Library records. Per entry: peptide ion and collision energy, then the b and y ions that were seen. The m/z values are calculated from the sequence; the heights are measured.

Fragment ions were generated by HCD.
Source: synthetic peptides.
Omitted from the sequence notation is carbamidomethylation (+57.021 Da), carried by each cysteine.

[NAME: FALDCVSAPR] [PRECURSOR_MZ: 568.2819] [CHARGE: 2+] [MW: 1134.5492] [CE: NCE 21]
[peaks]
Peak: 175.119 / 3 <y1>; Peak: 219.113 / 97 <b2>; Peak: 272.172 / 42 <y2>; Peak: 332.197 / 29 <b3>
Peak: 343.209 / 34 <y3>; Peak: 345.174 / 7 <y6++>; Peak: 402.687 / 3 <y7++>; Peak: 430.241 / 65 <y4>
Peak: 447.224 / 26 <b4>; Peak: 459.229 / 100 <y8++>; Peak: 494.748 / 14 <y9++>; Peak: 529.309 / 28 <y5>
Peak: 607.254 / 8 <b5>; Peak: 689.340 / 47 <y6>; Peak: 706.323 / 18 <b6>; Peak: 793.355 / 11 <b7>
Peak: 804.367 / 93 <y7>; Peak: 864.392 / 12 <b8>; Peak: 917.451 / 86 <y8>; Peak: 961.445 / 1 <b9>
Peak: 988.488 / 13 <y9>
END

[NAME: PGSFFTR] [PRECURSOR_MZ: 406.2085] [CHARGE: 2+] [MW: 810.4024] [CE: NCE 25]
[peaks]
Peak: 155.081 / 17 <b2>; Peak: 175.119 / 4 <y1>; Peak: 242.114 / 7 <b3>; Peak: 276.167 / 3 <y2>
Peak: 285.655 / 1 <y4++>; Peak: 329.171 / 1 <y5++>; Peak: 389.182 / 2 <b4>; Peak: 423.235 / 13 <y3>
Peak: 536.250 / 1 <b5>; Peak: 570.303 / 13 <y4>; Peak: 637.298 / 1 <b6>; Peak: 657.336 / 39 <y5>
Peak: 714.357 / 100 <y6>
END

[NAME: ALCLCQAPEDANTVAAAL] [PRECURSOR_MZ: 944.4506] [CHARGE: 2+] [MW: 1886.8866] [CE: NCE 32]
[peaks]
Peak: 132.102 / 10 <y1>; Peak: 185.128 / 8 <b2>; Peak: 203.139 / 28 <y2>; Peak: 274.176 / 5 <y3>
Peak: 345.159 / 65 <b3>; Peak: 345.213 / 6 <y4>; Peak: 458.243 / 25 <b4>; Peak: 618.274 / 18 <b5>
Peak: 746.332 / 33 <b6>; Peak: 817.370 / 100 <b7>; Peak: 914.422 / 2 <b8>; Peak: 1043.465 / 6 <b9>
Peak: 1071.532 / 3 <y11>; Peak: 1158.492 / 8 <b10>; Peak: 1229.529 / 17 <b11>; Peak: 1343.572 / 3 <b12>
Peak: 1444.620 / 7 <b13>
END

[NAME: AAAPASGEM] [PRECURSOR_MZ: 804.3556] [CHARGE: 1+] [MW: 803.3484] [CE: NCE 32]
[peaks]
Peak: 143.081 / 4 <b2>; Peak: 150.058 / 2 <y1>; Peak: 214.119 / 8 <b3>; Peak: 279.101 / 4 <y2>
Peak: 311.171 / 12 <b4>; Peak: 336.122 / 2 <y3>; Peak: 382.208 / 5 <b5>; Peak: 423.154 / 12 <y4>
Peak: 469.241 / 4 <b6>; Peak: 494.192 / 4 <y5>; Peak: 526.262 / 3 <b7>; Peak: 591.244 / 100 <y6>
Peak: 655.305 / 4 <b8>; Peak: 662.281 / 17 <y7>
END

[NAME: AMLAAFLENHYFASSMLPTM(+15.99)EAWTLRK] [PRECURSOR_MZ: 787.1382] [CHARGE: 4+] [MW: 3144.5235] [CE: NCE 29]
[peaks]
Peak: 147.113 / 24 <y1>; Peak: 203.085 / 89 <b2>; Peak: 235.147 / 9 <y5+++>; Peak: 303.214 / 7 <y2>
Peak: 316.169 / 51 <b3>; Peak: 387.206 / 18 <b4>; Peak: 458.243 / 12 <b5>; Peak: 517.346 / 11 <y4>
Peak: 576.298 / 6 <y9++>; Peak: 605.312 / 6 <b6>; Peak: 624.824 / 100 <y10++>; Peak: 681.366 / 26 <y11++>
Peak: 703.425 / 15 <y5>; Peak: 767.038 / 6 <y19+++>; Peak: 774.462 / 14 <y6>; Peak: 810.052 / 8 <y20+++>
Peak: 833.918 / 8 <y14++>; Peak: 847.438 / 10 <b8>; Peak: 847.747 / 14 <y21+++>; Peak: 869.437 / 10 <y15++>
Peak: 896.770 / 15 <y22+++>; Peak: 903.505 / 12 <y7>; Peak: 920.449 / 37 <y23+++>; Peak: 942.971 / 9 <y16++>
Peak: 949.452 / 6 <b17++>; Peak: 981.823 / 17 <y25+++>; Peak: 1025.503 / 15 <y26+++>; Peak: 1050.540 / 15 <y8>
Peak: 1150.054 / 6 <y19++>; Peak: 1151.588 / 11 <y9>; Peak: 1248.641 / 78 <y10>
END

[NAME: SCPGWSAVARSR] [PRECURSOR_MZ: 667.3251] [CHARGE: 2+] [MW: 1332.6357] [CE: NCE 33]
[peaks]
Peak: 175.119 / 12 <y1>; Peak: 248.070 / 19 <b2>; Peak: 262.151 / 4 <y2>; Peak: 373.717 / 2 <y7++>
Peak: 402.144 / 4 <b4>; Peak: 466.757 / 3 <y8++>; Peak: 489.289 / 3 <y4>; Peak: 495.267 / 1 <y9++>
Peak: 543.794 / 100 <y10++>; Peak: 588.224 / 2 <b5>; Peak: 588.358 / 2 <y5>; Peak: 623.809 / 9 <y11++>
Peak: 659.395 / 2 <y6>; Peak: 675.255 / 2 <b6>; Peak: 746.427 / 12 <y7>; Peak: 932.506 / 3 <y8>
Peak: 989.528 / 4 <y9>; Peak: 1072.499 / 3 <b10>; Peak: 1086.580 / 18 <y10>; Peak: 1159.531 / 3 <b11>
END

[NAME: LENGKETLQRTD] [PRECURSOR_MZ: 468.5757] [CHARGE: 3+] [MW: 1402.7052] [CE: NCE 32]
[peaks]
Peak: 134.045 / 10 <y1>; Peak: 235.092 / 9 <y2>; Peak: 243.134 / 27 <b2>; Peak: 391.194 / 24 <y3>
Peak: 495.764 / 21 <y8++>; Peak: 519.252 / 60 <y4>; Peak: 524.275 / 28 <y9++>; Peak: 581.297 / 49 <y10++>
Peak: 632.336 / 38 <y5>; Peak: 645.818 / 37 <y11++>; Peak: 733.384 / 86 <y6>; Peak: 862.427 / 100 <y7>
Peak: 990.521 / 9 <y8>
END

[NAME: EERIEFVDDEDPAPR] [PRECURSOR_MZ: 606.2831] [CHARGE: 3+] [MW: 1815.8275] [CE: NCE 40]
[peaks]
Peak: 175.119 / 10 <y1>; Peak: 220.634 / 7 <y4++>; Peak: 259.092 / 1 <b2>; Peak: 272.172 / 14 <y2>
Peak: 278.148 / 1 <y5++>; Peak: 343.209 / 8 <y3>; Peak: 415.194 / 6 <b3>; Peak: 440.262 / 100 <y4>
Peak: 528.278 / 3 <b4>; Peak: 555.289 / 4 <y5>; Peak: 657.320 / 28 <b5>; Peak: 684.331 / 3 <y6>
Peak: 799.358 / 3 <y7>; Peak: 804.389 / 17 <b6>; Peak: 903.457 / 3 <b7>; Peak: 914.385 / 7 <y8>
Peak: 1013.453 / 1 <y9>; Peak: 1018.484 / 5 <b8>; Peak: 1133.511 / 4 <b9>; Peak: 1377.580 / 1 <b11>
END

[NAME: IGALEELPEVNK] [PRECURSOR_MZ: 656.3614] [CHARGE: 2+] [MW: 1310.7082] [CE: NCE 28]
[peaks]
Peak: 147.113 / 8 <y1>; Peak: 171.113 / 34 <b2>; Peak: 242.150 / 77 <b3>; Peak: 261.156 / 19 <y2>
Peak: 355.234 / 14 <b4>; Peak: 360.224 / 10 <y3>; Peak: 484.277 / 11 <b5>; Peak: 489.267 / 4 <y4>
Peak: 535.790 / 4 <y9++>; Peak: 571.309 / 3 <y10++>; Peak: 586.320 / 100 <y5>; Peak: 599.819 / 4 <y11++>
Peak: 613.319 / 23 <b6>; Peak: 699.404 / 32 <y6>; Peak: 726.403 / 14 <b7>; Peak: 828.446 / 52 <y7>
Peak: 952.499 / 3 <b9>; Peak: 957.489 / 75 <y8>; Peak: 1051.567 / 2 <b10>; Peak: 1070.573 / 25 <y9>
Peak: 1141.610 / 8 <y10>; Peak: 1198.631 / 23 <y11>
END

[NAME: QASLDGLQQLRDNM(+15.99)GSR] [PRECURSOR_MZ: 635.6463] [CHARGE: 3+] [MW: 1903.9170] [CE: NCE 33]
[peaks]
Peak: 175.119 / 8 <y1>; Peak: 200.103 / 19 <b2>; Peak: 287.135 / 4 <b3>; Peak: 319.172 / 6 <y3>
Peak: 426.193 / 6 <y7++>; Peak: 482.735 / 3 <y8++>; Peak: 546.764 / 13 <y9++>; Peak: 580.251 / 10 <y5>
Peak: 610.794 / 35 <y10++>; Peak: 667.336 / 14 <y11++>; Peak: 695.278 / 2 <y6>; Peak: 695.846 / 92 <y12++>
Peak: 753.360 / 100 <y13++>; Peak: 809.902 / 19 <y14++>; Peak: 813.410 / 7 <b8>; Peak: 853.418 / 66 <y15++>
Peak: 888.937 / 14 <y16++>
END

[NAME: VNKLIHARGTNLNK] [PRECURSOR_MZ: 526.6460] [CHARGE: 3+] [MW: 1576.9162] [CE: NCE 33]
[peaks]
Peak: 147.113 / 100 <y1>; Peak: 214.119 / 21 <b2>; Peak: 261.156 / 15 <y2>; Peak: 455.298 / 13 <b4>
Peak: 488.283 / 12 <y4>; Peak: 505.778 / 43 <y9++>; Peak: 562.320 / 54 <y10++>; Peak: 602.849 / 17 <b11++>
Peak: 618.862 / 93 <y11++>; Peak: 659.391 / 22 <b12++>; Peak: 682.910 / 83 <y12++>; Peak: 739.931 / 37 <y13++>
END

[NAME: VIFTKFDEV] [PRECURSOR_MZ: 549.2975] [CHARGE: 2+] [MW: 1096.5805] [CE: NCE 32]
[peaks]
Peak: 118.086 / 12 <y1>; Peak: 213.160 / 57 <b2>; Peak: 247.129 / 2 <y2>; Peak: 360.228 / 2 <b3>
Peak: 362.156 / 1 <y3>; Peak: 443.221 / 2 <y7++>; Peak: 461.276 / 1 <b4>; Peak: 490.758 / 1 <b8++>
Peak: 499.763 / 1 <y8++>; Peak: 509.224 / 5 <y4>; Peak: 589.371 / 1 <b5>; Peak: 637.319 / 39 <y5>
Peak: 736.439 / 1 <b6>; Peak: 738.367 / 34 <y6>; Peak: 851.466 / 3 <b7>; Peak: 885.435 / 100 <y7>
Peak: 980.509 / 5 <b8>; Peak: 998.519 / 9 <y8>
END

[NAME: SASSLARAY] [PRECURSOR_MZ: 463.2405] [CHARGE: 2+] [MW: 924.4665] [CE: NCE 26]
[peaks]
Peak: 159.076 / 68 <b2>; Peak: 182.081 / 7 <y1>; Peak: 246.108 / 14 <b3>; Peak: 253.118 / 5 <y2>
Peak: 297.174 / 7 <y5++>; Peak: 333.140 / 3 <b4>; Peak: 337.185 / 1 <b7++>; Peak: 340.690 / 3 <y6++>
Peak: 372.704 / 1 <b8++>; Peak: 384.206 / 12 <y7++>; Peak: 409.219 / 12 <y3>; Peak: 419.725 / 1 <y8++>
Peak: 446.225 / 2 <b5>; Peak: 480.257 / 69 <y4>; Peak: 517.262 / 1 <b6>; Peak: 593.341 / 39 <y5>
Peak: 673.363 / 4 <b7>; Peak: 680.373 / 41 <y6>; Peak: 744.400 / 4 <b8>; Peak: 767.405 / 100 <y7>
Peak: 838.442 / 3 <y8>
END

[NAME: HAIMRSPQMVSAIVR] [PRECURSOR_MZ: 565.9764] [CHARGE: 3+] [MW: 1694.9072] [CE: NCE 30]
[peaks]
Peak: 175.119 / 15 <y1>; Peak: 209.103 / 47 <b2>; Peak: 274.187 / 1 <y2>; Peak: 305.168 / 3 <b5++>
Peak: 322.187 / 5 <b3>; Peak: 348.684 / 2 <b6++>; Peak: 387.271 / 1 <y3>; Peak: 397.211 / 2 <b7++>
Peak: 453.228 / 1 <b4>; Peak: 458.309 / 3 <y4>; Peak: 461.240 / 10 <b8++>; Peak: 500.784 / 1 <y9++>
Peak: 526.760 / 8 <b9++>; Peak: 544.300 / 1 <y10++>; Peak: 545.341 / 15 <y5>; Peak: 576.294 / 4 <b10++>
Peak: 619.810 / 3 <b11++>; Peak: 622.351 / 3 <y11++>; Peak: 644.409 / 7 <y6>; Peak: 655.329 / 5 <b12++>
Peak: 687.871 / 21 <y12++>; Peak: 711.871 / 1 <b13++>; Peak: 744.413 / 94 <y13++>; Peak: 761.405 / 1 <b14++>
Peak: 775.449 / 7 <y7>; Peak: 779.931 / 100 <y14++>; Peak: 903.508 / 1 <y8>; Peak: 921.472 / 1 <b8>
Peak: 1000.561 / 4 <y9>; Peak: 1052.513 / 1 <b9>; Peak: 1087.593 / 3 <y10>
END